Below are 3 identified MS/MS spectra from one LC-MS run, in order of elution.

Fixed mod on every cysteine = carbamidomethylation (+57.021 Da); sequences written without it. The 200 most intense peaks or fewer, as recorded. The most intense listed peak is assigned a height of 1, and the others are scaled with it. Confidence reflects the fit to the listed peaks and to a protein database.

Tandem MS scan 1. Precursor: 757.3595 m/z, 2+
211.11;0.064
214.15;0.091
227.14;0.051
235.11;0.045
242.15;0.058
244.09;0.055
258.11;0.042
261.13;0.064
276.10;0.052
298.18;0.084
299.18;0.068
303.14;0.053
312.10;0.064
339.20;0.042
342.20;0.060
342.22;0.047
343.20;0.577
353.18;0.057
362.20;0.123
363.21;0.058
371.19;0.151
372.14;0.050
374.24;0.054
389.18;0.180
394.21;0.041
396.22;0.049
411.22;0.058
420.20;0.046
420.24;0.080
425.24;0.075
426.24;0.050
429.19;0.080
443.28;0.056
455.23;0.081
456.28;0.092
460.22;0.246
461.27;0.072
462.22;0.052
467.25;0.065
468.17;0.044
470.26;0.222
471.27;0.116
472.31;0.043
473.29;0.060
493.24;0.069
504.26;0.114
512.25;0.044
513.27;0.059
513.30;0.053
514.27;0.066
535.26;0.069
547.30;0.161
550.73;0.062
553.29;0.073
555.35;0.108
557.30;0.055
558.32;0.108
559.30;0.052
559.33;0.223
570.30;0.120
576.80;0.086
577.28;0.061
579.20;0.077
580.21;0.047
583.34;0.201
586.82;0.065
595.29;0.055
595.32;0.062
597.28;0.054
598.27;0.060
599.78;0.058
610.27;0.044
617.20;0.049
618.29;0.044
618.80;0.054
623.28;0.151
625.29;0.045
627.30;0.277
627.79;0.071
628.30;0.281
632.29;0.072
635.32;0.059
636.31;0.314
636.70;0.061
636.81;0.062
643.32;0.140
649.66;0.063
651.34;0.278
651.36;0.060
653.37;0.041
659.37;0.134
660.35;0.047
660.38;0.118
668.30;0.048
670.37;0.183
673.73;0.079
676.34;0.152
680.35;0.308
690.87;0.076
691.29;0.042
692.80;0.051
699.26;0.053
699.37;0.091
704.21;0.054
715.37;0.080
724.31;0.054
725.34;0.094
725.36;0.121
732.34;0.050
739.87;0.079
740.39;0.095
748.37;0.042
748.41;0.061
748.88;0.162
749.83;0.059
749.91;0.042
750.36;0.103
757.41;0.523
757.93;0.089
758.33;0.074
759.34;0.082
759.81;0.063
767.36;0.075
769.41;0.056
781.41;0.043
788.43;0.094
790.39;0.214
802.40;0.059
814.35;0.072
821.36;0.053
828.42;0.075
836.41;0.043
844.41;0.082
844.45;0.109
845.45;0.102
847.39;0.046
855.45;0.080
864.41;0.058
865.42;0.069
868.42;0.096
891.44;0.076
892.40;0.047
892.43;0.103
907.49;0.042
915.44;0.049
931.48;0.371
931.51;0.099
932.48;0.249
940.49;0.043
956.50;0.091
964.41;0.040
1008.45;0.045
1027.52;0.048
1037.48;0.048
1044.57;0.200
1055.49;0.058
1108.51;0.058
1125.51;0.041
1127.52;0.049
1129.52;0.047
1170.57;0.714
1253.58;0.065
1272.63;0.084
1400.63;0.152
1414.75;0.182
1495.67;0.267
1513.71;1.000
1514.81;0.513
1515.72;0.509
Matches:
* LM(+15.99)QAYTNEQMLR (fairly high, 90%)
Fragment ions: 1513.71: precursor; 627.30: y10(2+); 460.22: b4; 790.39: y6; 389.18: b3; 547.30: y4; 676.34: y5; 1400.63: y11; 623.28: b5; 725.36: precursor-64(2+); 891.44: y7; 1253.58: y10; 261.13: b2; 1108.51: y9-17; 595.29: a5; 618.80: y10-17(2+); 396.22: b4-64; 1037.48: y8-17; 618.29: y10-18(2+)

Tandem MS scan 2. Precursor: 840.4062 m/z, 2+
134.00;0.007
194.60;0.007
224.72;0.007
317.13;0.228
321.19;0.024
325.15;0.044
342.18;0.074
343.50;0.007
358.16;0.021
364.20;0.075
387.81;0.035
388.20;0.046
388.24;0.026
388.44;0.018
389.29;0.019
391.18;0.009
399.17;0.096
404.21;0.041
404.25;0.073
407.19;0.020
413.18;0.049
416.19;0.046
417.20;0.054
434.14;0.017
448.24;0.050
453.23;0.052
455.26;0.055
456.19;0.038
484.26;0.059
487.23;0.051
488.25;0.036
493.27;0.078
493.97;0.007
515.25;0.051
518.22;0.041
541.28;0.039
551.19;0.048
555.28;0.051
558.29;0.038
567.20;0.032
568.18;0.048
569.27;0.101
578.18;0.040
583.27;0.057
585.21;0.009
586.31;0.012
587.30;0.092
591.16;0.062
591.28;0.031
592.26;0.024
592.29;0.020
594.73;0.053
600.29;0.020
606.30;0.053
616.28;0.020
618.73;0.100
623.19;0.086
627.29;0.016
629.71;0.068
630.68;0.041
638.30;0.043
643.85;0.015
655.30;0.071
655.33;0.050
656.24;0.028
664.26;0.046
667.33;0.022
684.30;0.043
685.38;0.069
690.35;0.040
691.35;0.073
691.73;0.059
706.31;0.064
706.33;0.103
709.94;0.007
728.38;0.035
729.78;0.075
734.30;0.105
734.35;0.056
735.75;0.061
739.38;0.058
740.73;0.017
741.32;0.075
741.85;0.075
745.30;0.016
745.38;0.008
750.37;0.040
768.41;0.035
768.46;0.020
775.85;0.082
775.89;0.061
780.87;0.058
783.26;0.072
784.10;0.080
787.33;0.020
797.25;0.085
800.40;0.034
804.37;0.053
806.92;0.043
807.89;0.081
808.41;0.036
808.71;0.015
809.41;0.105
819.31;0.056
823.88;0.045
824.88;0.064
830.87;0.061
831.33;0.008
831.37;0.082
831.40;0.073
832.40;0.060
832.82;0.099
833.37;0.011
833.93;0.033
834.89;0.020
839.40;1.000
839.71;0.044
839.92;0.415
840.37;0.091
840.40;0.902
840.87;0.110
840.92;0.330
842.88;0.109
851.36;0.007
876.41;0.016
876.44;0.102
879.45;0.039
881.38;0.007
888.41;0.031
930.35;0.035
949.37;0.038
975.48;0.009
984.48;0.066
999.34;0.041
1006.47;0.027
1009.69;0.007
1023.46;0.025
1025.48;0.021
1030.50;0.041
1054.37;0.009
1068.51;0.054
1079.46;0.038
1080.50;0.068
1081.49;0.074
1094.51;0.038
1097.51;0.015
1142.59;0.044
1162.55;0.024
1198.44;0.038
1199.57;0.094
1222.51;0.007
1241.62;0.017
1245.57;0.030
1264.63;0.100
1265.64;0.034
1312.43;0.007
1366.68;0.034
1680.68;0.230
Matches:
* MANVGIAM(+15.99)GINGSDVSK (fairly high, 90%)
Fragment ions: 840.40: precursor(2+); 317.13: b3; 706.33: y7; 876.44: y9; 569.27: b6-17; 1264.63: y13; 399.17: b4-17; 831.40: precursor-18(2+); 739.38: y15(2+); 804.37: b8; 448.24: y4; 416.19: b4; 456.19: b5-17; 1094.51: y11; 808.41: precursor-64(2+); 1265.64: y13 M+1; 1023.46: y10; 592.29: y6; 787.33: b8-17; 586.31: b6

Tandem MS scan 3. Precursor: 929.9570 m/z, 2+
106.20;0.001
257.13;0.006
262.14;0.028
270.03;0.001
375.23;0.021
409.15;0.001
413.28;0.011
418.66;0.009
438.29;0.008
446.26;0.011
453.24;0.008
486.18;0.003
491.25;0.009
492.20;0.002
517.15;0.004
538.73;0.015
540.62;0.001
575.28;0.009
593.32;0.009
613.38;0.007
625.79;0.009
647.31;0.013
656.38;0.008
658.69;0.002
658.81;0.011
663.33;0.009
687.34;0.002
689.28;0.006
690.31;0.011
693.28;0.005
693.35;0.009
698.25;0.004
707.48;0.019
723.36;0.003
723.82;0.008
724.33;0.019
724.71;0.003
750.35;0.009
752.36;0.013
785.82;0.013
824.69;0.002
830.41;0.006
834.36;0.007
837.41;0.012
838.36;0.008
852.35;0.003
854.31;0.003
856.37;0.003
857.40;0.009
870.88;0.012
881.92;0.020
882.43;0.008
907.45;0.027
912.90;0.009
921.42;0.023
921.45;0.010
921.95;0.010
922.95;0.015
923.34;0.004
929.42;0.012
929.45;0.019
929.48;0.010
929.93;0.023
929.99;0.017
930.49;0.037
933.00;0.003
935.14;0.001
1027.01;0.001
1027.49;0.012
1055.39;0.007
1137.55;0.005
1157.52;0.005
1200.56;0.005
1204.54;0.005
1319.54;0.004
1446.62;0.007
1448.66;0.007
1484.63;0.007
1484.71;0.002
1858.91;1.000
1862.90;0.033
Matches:
* VSIIQNHCGQEFALDK (fairly high, 90%)
Fragment ions: 1858.91: precursor; 262.14: y2; 907.45: y8; 375.23: y3; 413.28: b4; 446.26: y4; 921.45: precursor-17(2+); 921.95: precursor-17(2+) M+1; 593.32: y5; 723.82: y12(2+); 1446.62: y12; 1204.54: y10; 1137.55: b10; 1484.71: b13

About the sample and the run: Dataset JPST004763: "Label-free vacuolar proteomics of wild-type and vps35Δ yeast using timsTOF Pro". Sampled organism(s): Saccharomyces cerevisiae. Vacuoles were isolated from wild-type and vps35 deletion Saccharomyces cerevisiae grown to stationary phase and analysed by label-free proteomics. The aim was to identify retromer cargoes that accumulate in vacuoles when the retromer subunit Vps35 is missing. Conditions of this sample: strain: BY4741; material: isolated vacuoles; genotype: vps35 deletion; time: stationary phase. Digestion: trypsin. Measurements were performed with timsTOF Pro as the instrument.